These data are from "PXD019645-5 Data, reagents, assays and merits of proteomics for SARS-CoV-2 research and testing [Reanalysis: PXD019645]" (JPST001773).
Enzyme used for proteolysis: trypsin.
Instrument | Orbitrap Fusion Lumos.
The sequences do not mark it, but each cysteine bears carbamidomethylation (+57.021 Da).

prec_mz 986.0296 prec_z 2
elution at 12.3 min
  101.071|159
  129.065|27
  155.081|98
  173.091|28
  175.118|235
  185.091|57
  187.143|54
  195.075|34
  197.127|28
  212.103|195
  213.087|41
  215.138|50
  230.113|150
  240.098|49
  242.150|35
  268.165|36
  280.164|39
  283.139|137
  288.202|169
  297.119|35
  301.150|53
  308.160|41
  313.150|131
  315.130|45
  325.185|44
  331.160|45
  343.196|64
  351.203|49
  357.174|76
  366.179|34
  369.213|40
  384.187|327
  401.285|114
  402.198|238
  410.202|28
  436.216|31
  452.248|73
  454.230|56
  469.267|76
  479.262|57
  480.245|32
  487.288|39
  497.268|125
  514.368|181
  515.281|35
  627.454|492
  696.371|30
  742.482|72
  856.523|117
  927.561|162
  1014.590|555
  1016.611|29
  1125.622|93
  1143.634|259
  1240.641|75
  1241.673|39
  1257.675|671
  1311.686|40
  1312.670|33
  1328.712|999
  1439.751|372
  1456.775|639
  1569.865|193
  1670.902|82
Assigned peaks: y(1) +R (175.118) | y(2) +L (288.202) | y(3) +I (401.285) | y(4) +L (514.368) | y(5) +I (627.454) | y(6) +D (742.482) | y(7) +N (856.523) | y(8) +A (927.561) | y(9) +S (1014.590) | y(10) +E (1143.634) | y(11) +N (1257.675) | y(12) +A (1328.712) | y(13) +Q (1456.775) | y(14) +L (1569.865) | y(15) +T (1670.902) | b(2) +AT (173.091) | b(3) +Q (301.150) | b(4) +T (402.198) | b(5) +L (515.281) | y(10)-18 (1125.622) | y(11)-17 (1240.641) | y(12)-17 (1311.686) | y(13)-17 (1439.751) | b(2)-18 (155.081) | b(3)-18 (283.139) | b(4)-18 (384.187) | b(5)-18 (497.268) | b(7)-18 (696.371) | a(5) (487.288) | int. TL-28 (187.143) | int. TL-18 (197.127) | int. TQ-18 (212.103) | int. TL (215.138) | int. TQ (230.113) | int. LQ (242.150) | int. ANE-18 (297.119) | int. TQT-18 (313.150) | int. ANE (315.130) | int. QTL-18 (325.185) | int. TQT (331.160) | int. QTL (343.196) | imm. Q (101.071)
Shortlist:
1. ATQTLQANESANDILILR (99%)
Chemical formula: C83H143N25O30
Error: +0.7 ppm
Intensity explained: 89%
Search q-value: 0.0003
Neutral mass: 1970.045 Da
Order taken from the database: A1-T2